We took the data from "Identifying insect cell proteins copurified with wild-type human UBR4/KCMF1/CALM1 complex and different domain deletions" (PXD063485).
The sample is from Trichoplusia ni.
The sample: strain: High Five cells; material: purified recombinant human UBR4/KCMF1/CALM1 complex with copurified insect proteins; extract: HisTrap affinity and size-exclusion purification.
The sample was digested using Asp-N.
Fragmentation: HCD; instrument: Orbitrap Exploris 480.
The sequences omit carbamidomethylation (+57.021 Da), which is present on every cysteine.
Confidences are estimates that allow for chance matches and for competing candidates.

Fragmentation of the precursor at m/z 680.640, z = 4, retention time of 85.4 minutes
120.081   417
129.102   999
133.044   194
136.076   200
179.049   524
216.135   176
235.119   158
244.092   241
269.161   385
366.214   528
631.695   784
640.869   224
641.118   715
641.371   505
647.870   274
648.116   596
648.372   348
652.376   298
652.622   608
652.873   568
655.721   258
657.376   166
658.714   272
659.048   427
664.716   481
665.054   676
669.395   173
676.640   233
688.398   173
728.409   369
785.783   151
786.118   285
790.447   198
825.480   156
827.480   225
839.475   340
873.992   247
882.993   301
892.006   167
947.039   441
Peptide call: DQISRYFISRAKIVSKVAKYPHI
Estimated confidence: 0.90
Mods: none
Elemental formula: C126H203N35O32
Monoisotopic mass: 2718.5333 Da
Matched intensity: 41%
Backbone bonds with an ion: 8 of 22
Source protein: Proteasome activator complex subunit 3 isoform X1 (LOC113498463, A0A7E5W0X8)
Residues: 174-196
Neutral mass: 2718.531 Da
Matched peaks: {"imm. F": 120.081, "imm. Y": 136.076, "b2": 244.092, "y2": 269.161, "y3": 366.214, "b16^3+": 631.695, "y5": 657.376, "b17^3+": 664.716, "b17^3+ 13C": 665.054, "b18^3+": 688.398, "y6": 728.409, "y7": 827.480, "b14^2+": 839.475, "b15-H2O^2+": 873.992, "b15^2+": 882.993, "b16^2+": 947.039}